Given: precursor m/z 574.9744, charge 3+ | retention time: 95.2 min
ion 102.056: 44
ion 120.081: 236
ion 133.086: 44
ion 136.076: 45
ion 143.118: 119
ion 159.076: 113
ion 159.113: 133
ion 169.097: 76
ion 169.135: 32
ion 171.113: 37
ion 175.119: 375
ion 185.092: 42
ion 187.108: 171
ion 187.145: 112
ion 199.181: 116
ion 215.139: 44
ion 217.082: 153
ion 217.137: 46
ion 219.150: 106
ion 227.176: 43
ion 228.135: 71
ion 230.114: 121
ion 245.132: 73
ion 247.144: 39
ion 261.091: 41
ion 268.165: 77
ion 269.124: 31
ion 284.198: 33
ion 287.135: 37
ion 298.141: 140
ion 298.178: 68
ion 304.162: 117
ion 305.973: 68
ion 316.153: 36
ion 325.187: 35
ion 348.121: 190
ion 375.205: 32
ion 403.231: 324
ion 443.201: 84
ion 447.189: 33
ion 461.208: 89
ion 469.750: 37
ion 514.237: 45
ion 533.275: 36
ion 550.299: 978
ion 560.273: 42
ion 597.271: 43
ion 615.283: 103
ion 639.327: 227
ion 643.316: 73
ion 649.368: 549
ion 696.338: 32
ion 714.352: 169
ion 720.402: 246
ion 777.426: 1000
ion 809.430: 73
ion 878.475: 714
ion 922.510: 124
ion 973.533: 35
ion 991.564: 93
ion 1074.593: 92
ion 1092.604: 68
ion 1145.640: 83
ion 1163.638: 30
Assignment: VSEMLATLTGAVFVER 0.99
Mods: none
Molecular formula: C76H127N19O24S
Theoretical neutral mass: 1721.9022 Da
Matched intensity: 83%
Backbone bonds with an ion: 14 of 15
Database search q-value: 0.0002
Observed mass: 1721.901 Da
Order taken from the database: V1-S2
Ions assigned: imm E (102.06), imm F (120.08), int AV-CO (143.12), int TG (159.08), a2 (159.11), b2-H2O (169.10), int AV (171.11), y1 (175.12), b2 (187.11), int TL-CO (187.15), int TL (215.14), int SE (217.08), int ML-CO (217.14), int VF-CO (219.15), int GAV (228.14), int TGA (230.11), int ML (245.13), int VF (247.14), int EM (261.09), y2-NH3 (287.14), b3-H2O (298.14), y2 (304.16), b3 (316.15), y5++ (325.19), int SEM (348.12), int GAVF (375.21), y3 (403.23), b4 (447.19), int SEML (461.21), y4-NH3 (533.28), y4 (550.30), b5 (560.27), y5 (649.37), b7-H2O (714.35), y6 (720.40), y7 (777.43), y8 (878.48), y9 (991.56), y10-H2O (1074.59), y10 (1092.60), y11-H2O (1145.64), y11 (1163.64)

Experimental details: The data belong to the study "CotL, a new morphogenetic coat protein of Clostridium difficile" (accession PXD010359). Taxonomy: Clostridioides difficile 630. Experimental condition: strain: 630; material: spores; extract: total spore proteins, urea 8 M. Digestion of the proteins employed trypsin. Instrument: Q Exactive HF (fragmentation by HCD).